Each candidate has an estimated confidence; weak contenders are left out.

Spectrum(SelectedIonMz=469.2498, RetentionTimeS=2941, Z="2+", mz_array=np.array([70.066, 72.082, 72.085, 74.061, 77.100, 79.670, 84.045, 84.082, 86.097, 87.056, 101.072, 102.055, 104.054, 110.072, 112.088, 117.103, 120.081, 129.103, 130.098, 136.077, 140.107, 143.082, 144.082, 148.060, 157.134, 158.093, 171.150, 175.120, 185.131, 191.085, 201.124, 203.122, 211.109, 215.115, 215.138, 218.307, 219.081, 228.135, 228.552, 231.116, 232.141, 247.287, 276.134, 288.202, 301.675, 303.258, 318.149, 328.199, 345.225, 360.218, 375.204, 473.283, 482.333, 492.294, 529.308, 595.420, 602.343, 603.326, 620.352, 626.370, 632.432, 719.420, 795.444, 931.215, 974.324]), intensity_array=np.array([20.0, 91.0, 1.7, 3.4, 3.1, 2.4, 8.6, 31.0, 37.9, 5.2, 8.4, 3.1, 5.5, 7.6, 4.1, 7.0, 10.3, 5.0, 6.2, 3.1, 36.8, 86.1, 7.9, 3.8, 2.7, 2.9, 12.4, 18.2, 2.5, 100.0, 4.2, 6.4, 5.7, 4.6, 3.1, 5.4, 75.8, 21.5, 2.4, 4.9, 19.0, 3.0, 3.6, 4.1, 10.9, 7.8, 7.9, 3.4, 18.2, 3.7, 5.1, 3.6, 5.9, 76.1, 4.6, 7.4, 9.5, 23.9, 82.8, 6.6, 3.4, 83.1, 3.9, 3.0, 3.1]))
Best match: SMVQFIGR 99%
Modifications: none
Formula: C41H68N12O11S
Monoisotopic mass: 936.4851 Da
Explained intensity: 68%
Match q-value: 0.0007
Source protein: Mitochondrial carrier homolog 2 (MTCH2, Q9Y6C9)
Organism: Homo sapiens
Order not shown by the fragments: S1-M2
Fragment matches:
  72.082 immonium V
  84.045 immonium Q-NH3
  86.097 immonium L/I
  101.072 immonium Q
  104.054 immonium M
  112.088 immonium R-NH3
  120.081 immonium F
  158.093 y1-NH3+
  175.120 y1+
  191.085 a2+
  203.122 MV-CO internal
  215.115 y2-NH3+
  219.081 b2+
  228.135 VQ internal
  231.116 MV internal
  232.141 y2+
  276.134 QF internal
  318.149 b3+
  328.199 y3-NH3+
  345.225 y3+
  360.218 y6++
  375.204 VQF internal
  492.294 y4+
  603.326 y5-NH3+
  620.352 y5+
  719.420 y6+

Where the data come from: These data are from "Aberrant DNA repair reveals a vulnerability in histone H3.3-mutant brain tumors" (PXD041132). The sample under study is from Homo sapiens. The sample: strain: U2OS; material: cells (histone gel bands from total extract). The digesting enzyme was trypsin. The instrument in this experiment was Q Exactive HF; ions were fragmented by HCD.